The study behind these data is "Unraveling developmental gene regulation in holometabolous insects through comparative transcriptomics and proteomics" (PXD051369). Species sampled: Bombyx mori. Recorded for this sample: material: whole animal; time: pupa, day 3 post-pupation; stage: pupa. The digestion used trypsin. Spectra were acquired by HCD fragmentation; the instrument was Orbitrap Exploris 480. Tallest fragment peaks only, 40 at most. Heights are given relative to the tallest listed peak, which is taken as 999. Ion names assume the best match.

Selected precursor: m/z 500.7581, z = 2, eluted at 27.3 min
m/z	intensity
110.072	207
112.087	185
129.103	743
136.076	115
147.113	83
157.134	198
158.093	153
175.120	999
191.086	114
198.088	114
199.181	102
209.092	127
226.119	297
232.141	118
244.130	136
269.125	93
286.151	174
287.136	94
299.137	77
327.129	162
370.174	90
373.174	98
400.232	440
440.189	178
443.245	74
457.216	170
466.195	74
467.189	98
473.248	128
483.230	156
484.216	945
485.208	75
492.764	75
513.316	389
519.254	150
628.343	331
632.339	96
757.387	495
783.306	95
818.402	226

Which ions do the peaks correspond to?
ion	m/z
y1 +R	175.120
y2 +G	232.141
y4 +PA	400.232
y5 +L	513.316
y6 +D	628.343
y7 +E	757.387
y8²⁺ +K	443.245
b2 +DK	244.130
b3 +E	373.174
y1-NH3	158.093
y3-NH3	286.151
b2-H2O	226.119
R-NH3 immonium	112.087

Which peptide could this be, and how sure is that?
#1 DKEDLPAGR (prob. 99%)

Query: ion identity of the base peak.
The annotation at m/z 175.120 is y1, which stands for the last residue (R), charge 1+.

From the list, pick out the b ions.
b2 and b3.